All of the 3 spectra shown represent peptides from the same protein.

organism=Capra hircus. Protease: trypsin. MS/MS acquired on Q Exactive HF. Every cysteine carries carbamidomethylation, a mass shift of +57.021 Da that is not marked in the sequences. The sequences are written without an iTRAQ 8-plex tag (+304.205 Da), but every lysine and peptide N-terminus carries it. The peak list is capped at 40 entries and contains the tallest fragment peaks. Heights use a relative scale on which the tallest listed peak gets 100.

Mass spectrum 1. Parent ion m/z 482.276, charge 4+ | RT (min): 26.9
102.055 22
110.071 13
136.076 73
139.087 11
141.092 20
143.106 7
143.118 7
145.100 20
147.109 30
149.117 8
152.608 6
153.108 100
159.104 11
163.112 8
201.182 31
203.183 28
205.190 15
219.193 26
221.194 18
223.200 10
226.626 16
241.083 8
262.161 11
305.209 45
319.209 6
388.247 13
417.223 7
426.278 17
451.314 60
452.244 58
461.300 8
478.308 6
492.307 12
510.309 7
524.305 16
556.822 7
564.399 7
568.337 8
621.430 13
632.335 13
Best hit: M(ox)YKEEGLK (90%)
Fragment annotation:
E immonium 102.055
Y immonium 136.076
whole tag 305.209
y1 451.314
b1 452.244
b3++ 524.305
y2 564.399

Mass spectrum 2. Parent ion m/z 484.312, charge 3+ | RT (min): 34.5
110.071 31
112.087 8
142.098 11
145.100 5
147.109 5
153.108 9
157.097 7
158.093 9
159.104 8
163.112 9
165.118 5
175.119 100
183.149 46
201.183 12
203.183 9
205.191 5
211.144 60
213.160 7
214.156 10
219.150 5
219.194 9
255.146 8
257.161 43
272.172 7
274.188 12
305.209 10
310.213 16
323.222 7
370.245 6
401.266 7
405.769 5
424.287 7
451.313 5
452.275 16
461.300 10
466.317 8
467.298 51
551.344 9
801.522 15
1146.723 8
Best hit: FVVPKPR (99%)
Fragment annotation:
R-NH3 immonium 112.087
y1-NH3 158.093
y1 175.119
y2-NH3 255.146
y2 272.172
y4++ 401.266
a1 424.287
b1 452.275
b2 551.344
y4 801.522

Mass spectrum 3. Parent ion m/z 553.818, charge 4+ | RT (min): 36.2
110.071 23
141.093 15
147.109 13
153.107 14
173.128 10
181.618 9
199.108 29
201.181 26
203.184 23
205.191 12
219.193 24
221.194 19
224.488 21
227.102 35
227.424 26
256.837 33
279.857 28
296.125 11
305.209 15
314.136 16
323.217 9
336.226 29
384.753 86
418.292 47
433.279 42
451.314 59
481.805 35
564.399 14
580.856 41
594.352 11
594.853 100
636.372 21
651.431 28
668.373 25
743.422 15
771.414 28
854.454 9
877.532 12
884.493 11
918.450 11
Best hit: LPRPPPPEM(ox)PESLK (99%)
Fragment annotation:
int. PE-CO 199.108
int. PE 227.102
whole tag 305.209
b3++ 336.226
b4++ 384.753
b1 418.292
b5++ 433.279
y1 451.314
b6++ 481.805
y2 564.399
b8++ 594.853
y3 651.431
b9++ 668.373
y11++ 771.414
y5 877.532

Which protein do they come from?
Solute carrier family 25 member 3 (SLC25A3, A0A452G9E1).

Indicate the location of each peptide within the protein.
MYKEEGLK (207-214), FVVPKPR (248-254), LPRPPPPEMPESLK (342-355).

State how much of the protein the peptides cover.
Together they cover 29 out of 362 residues (8%).